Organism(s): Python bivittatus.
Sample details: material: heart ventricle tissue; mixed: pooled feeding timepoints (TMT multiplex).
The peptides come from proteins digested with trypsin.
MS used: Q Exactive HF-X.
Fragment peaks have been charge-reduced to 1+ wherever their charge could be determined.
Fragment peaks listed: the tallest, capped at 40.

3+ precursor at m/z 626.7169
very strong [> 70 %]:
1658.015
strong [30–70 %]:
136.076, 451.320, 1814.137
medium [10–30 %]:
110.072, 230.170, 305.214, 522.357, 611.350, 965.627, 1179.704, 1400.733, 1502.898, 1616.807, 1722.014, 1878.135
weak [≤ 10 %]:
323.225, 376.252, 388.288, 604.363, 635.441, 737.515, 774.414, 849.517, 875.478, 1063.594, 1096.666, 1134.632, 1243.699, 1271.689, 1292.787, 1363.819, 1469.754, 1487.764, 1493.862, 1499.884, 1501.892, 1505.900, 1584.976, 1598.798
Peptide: [+304.2071]-K[+304.2071]VEMM[+15.9949]IAK[+304.2071] (confidence 0.95) or [+304.2071]-K[+304.2071]VEM[+15.9949]MIAK[+304.2071] (confidence 0.05)
Mods: a TMTpro tag on the N-terminus, a TMTpro tag on K1, oxidation on M5 and a TMTpro tag on K8 | Theoretical neutral mass: 1877.1300 Da | Precursor mass error: -0.6 ppm | Matched intensity: 26% | Bonds covered: 6 of 7 | From protein: Aspartate aminotransferase (GOT1, A0A9F2N4W2)
What each peak is under the best match: 305.214 is intact tag; 451.320 is y1+; 522.357 is y2+; 635.441 is y3+; 737.515 is b1+; 849.517 is y5-CH4SO+; 965.627 is b3+; 1096.666 is b4+; 1179.704 is b5-CH4SO+; 1243.699 is b5+; 1292.787 is b6-CH4SO+; 1363.819 is b7-CH4SO+; 1878.135 is precursor+